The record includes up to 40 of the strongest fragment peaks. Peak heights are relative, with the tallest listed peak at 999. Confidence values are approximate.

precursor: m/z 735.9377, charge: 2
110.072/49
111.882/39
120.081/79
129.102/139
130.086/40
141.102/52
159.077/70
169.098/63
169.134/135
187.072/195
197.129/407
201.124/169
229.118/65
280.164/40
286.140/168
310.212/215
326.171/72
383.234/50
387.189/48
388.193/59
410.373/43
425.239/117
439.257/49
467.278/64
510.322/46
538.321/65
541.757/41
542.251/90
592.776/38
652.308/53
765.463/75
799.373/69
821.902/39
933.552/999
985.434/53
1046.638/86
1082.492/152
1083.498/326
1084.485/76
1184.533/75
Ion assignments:
- y7, 765.463
- y7 2+, 383.234
- y9, 933.552
- y9 2+, 467.278
- y10, 1046.638
- b2, 229.118
- b3, 326.171
- b4, 425.239
- b5, 538.321
- a2, 201.124
- int(PVI), 310.212
- int(EPVI), 439.257
Sequences that fit:
* VEPVIPAPSPVIPR, probability 90%
Chemical formula: C69H115N17O18
Mass error: +0.2 ppm
Bonds covered: 5 of 13
Protein's organism: Mus musculus
Neutral mass: 1469.861 Da
Residues whose order the peaks leave open: V1-E2, P6-A7, P8-R14

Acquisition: Sample origin: Mus musculus. Conditions of this sample: strain: NRAS-mutated mouse melanoma cells; material: cultured melanoma cells; medium: HAM F-12 with 10% fetal bovine serum; extract: anti-ARAF immunoprecipitation, on-bead tryptic digest. Proteolytic enzyme: trypsin. The measurements used Q Exactive HF-X as the mass spectrometer and HCD for fragmentation.